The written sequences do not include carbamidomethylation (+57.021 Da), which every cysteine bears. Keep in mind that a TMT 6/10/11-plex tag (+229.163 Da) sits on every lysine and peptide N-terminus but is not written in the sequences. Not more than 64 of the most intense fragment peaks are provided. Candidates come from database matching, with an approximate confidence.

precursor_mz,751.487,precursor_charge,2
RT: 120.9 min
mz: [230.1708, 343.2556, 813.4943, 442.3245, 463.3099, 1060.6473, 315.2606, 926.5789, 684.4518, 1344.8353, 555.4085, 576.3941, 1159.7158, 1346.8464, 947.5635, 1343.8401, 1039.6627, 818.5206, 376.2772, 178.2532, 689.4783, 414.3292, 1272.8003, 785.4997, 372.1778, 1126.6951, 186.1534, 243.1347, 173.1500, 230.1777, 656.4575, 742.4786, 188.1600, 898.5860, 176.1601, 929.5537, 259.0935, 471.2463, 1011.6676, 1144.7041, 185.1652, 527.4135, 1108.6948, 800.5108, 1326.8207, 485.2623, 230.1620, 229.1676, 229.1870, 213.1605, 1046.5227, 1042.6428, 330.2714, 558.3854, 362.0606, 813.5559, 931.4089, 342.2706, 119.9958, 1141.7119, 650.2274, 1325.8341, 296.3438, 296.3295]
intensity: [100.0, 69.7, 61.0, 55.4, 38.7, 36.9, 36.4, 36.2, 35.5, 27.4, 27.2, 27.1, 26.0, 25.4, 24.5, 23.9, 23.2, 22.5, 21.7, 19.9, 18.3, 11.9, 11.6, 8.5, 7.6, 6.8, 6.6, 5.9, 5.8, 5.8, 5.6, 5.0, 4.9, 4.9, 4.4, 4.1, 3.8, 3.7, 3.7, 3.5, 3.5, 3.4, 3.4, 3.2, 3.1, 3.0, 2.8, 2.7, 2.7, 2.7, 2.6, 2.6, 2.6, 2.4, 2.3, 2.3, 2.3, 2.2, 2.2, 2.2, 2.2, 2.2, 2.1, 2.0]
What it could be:
* LVLEELLSK	secure, 99%
Calculated monoisotopic mass: 1500.9533 Da
Explained intensity: 81%
Bonds covered: 8 of 8
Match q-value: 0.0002
Source protein: Acetolactate synthase (Dhaf_2482, B8FU96)
Position in protein: 331-339
Organism: Desulfitobacterium hafniense
Neutral mass: 1500.959 Da
Residues the ladder does not order: none
Annotated peaks:
376.2772	y1
463.3099	y2
576.3941	y3
689.4783	y4
818.5206	y5
947.5635	y6
1060.6473	y7
1159.7158	y8
343.2556	b1
442.3245	b2
555.4085	b3
684.4518	b4
813.4943	b5
926.5789	b6
1039.6627	b7
1126.6951	b8
558.3854	y3-18
800.5108	y5-18
929.5537	y6-18
1042.6428	y7-18
1141.7119	y8-18
1108.6948	b8-18
315.2606	a1
414.3292	a2
527.4135	a3
656.4575	a4
785.4997	a5
898.5860	a6
1011.6676	a7
742.4786	precursor-18^2
185.1652	internal-VL-28
213.1605	internal-VL
243.1347	internal-LE
259.0935	internal-EE
372.1778	internal-LEE
471.2463	internal-VLEE
485.2623	internal-LEEL
230.1708	cleaved tag

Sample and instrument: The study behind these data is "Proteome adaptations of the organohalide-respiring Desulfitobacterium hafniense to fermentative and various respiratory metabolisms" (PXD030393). Sample origin: Desulfitobacterium hafniense DCB-2. Experimental condition: strain: DCB-2; material: cells; extract: OFF-Gel peptide fraction; fraction: 02. For digestion, trypsin was used. The instrument in this experiment was Orbitrap Fusion Lumos; ions were fragmented by HCD.